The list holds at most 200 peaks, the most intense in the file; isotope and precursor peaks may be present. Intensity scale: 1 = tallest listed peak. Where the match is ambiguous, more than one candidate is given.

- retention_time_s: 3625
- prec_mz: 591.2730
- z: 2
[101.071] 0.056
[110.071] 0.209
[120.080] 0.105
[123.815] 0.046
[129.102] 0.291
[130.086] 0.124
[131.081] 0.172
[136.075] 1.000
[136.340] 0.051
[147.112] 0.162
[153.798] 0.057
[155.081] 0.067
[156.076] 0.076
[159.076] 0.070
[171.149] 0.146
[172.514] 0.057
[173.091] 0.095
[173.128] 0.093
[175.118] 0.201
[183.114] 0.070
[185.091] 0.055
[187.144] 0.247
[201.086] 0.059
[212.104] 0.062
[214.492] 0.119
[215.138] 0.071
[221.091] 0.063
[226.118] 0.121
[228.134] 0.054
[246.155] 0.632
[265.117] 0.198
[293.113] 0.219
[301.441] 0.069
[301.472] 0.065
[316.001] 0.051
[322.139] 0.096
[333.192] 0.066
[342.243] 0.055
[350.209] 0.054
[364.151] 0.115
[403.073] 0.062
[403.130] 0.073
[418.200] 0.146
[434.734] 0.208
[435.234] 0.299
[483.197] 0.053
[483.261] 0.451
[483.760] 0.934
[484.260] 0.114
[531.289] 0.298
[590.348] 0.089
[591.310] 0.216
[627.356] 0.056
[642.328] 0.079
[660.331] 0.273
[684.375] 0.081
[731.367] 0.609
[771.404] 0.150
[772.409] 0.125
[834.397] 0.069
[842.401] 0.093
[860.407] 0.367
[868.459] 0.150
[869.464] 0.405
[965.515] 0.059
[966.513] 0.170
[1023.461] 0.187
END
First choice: SAYEAELGDAR (99%)
PTMs: none | Share of listed intensity explained: 37% | Cleavages seen: 8 of 10 | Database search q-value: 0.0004 | Measured neutral mass: 1180.531 Da | Stretches of unproven order: S1-A2, G8-D9
Annotation:
131.081	a2
136.075	immonium Y
159.076	b2
175.118	y1
246.155	y2
322.139	b3
364.151	internal AYE
418.200	y4
531.289	y5
660.331	y6
731.367	y7
842.401	y8-H2O
860.407	y8
1023.461	y9

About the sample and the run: The sample was taken from Sus scrofa domesticus. Cleavage enzyme: trypsin. Setup: Q Exactive HF, HCD.